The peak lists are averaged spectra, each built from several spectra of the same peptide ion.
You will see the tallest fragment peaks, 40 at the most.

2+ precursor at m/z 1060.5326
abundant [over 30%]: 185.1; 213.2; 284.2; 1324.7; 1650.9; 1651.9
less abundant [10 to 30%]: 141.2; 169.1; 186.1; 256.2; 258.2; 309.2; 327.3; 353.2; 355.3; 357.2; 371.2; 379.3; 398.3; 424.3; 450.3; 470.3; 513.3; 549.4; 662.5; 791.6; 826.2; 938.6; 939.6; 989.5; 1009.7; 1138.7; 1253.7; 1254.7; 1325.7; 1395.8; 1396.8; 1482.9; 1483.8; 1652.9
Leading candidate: VIAADPASAADEAFELVATMK
Match confidence: firm
PTMs: none
Calculated mass: 2119.0507 Da
Explained intensity: 79%
Backbone bonds with an ion: 15 of 20
Order not shown by the fragments: V1-I2, P6-A7, L16-V17, T19-K21
Labelled peaks: y3 = 379.3; y4 = 450.3; y6 = 662.5; y7 = 791.6; y8 = 938.6; y9 = 1009.7; y10 = 1138.7; y11 = 1253.7; y12 = 1324.7; y13 = 1395.8; y14 = 1482.9; y16 = 1650.9; y16 2+ = 826.2; b2 = 213.2; b3 = 284.2; b4 = 355.3; b5 = 470.3; a2 = 185.1; a3 = 256.2; a4 = 327.3; y5 or b6-H2O = 549.4; y8 M+1 = 939.6; y11 M+1 = 1254.7; y12 M+1 = 1325.7; y13 M+1 = 1396.8; y14 M+1 = 1483.8; y16 M+1 = 1651.9

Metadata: The sample originates from Zea mays. Precursor fragmentation: HCD. Fragment tolerance: 0.5 m/z.